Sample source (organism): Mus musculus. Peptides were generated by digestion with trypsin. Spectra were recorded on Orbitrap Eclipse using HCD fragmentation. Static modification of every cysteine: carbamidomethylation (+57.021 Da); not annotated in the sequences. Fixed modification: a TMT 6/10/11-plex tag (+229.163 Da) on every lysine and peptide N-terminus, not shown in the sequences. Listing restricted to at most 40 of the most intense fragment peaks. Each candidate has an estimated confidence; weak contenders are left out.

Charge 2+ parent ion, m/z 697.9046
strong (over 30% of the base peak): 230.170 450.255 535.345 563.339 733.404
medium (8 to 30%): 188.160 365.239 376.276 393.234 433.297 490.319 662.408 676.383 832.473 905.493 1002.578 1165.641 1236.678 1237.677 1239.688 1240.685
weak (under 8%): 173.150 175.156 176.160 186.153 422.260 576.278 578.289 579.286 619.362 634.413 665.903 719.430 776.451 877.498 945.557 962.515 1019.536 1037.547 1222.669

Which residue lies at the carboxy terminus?
It is lysine (K).

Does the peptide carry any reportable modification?
No.

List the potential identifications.
YGLVGGEGGK, very high

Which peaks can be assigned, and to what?
376.276  y1
433.297  y2
490.319  y3
619.362  y4
676.383  y5
733.404  y6
832.473  y7
945.557  y8
1002.578  y9
393.234  b1
450.255  b2
563.339  b3
662.408  b4
719.430  b5
776.451  b6
905.493  b7
962.515  b8
1019.536  b9
365.239  a1
422.260  a2
535.345  a3
634.413  a4
877.498  a7
230.170  tag ion

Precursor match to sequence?
Theory gives m/z 697.9058; the error is then -1.8 ppm.